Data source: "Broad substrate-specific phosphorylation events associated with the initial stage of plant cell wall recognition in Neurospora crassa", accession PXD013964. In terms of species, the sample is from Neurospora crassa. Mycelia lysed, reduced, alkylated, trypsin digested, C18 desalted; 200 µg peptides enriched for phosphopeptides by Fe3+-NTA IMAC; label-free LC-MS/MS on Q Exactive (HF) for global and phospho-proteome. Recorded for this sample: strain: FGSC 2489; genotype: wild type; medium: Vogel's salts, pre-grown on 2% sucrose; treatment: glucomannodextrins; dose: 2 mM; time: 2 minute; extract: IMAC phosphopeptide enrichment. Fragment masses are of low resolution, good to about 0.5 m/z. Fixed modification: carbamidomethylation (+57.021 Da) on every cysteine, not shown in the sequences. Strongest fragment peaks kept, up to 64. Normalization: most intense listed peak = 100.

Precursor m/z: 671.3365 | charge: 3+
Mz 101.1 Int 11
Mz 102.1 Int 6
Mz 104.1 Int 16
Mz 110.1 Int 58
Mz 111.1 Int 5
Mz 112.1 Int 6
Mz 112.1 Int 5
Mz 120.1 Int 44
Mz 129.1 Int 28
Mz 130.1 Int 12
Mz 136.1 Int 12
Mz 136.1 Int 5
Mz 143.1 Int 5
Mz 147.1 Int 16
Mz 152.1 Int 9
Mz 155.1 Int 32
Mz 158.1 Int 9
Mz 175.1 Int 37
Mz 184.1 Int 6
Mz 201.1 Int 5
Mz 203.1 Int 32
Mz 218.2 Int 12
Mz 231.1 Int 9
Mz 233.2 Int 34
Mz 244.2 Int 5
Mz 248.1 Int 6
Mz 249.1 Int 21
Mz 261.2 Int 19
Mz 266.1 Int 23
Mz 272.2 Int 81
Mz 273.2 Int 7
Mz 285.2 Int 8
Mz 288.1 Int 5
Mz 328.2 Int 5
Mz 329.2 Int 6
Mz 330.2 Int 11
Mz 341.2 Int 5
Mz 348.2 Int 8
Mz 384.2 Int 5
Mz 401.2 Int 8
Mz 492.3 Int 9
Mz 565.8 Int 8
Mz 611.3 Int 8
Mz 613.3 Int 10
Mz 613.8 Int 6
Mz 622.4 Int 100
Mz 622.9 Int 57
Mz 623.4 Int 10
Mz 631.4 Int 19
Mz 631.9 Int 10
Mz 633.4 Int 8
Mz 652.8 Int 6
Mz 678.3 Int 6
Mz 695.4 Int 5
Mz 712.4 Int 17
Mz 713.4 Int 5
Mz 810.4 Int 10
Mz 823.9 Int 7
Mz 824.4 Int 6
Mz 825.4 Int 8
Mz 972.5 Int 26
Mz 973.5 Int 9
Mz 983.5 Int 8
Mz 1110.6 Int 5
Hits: {"S(+79.97)M(+15.99)CFFLFASRLRKPR": 0.75, "SM(+15.99)CFFLFAS(+79.97)RLRKPR": 0.10}
Too few site-determining ions to place the modification firmly.
Identified fragments, taking the likeliest candidate:
175.1 → y1 +R
272.2 → y2 +P
825.4 → y6
983.5 → y8 +AS
492.3 → y8^2+
565.8 → y9^2+ +F
622.4 → y10^2+ +L
158.1 → y1-NH3 or b2^2+
613.3 → y10-H2O^2+ or b14^3+
120.1 → immonium F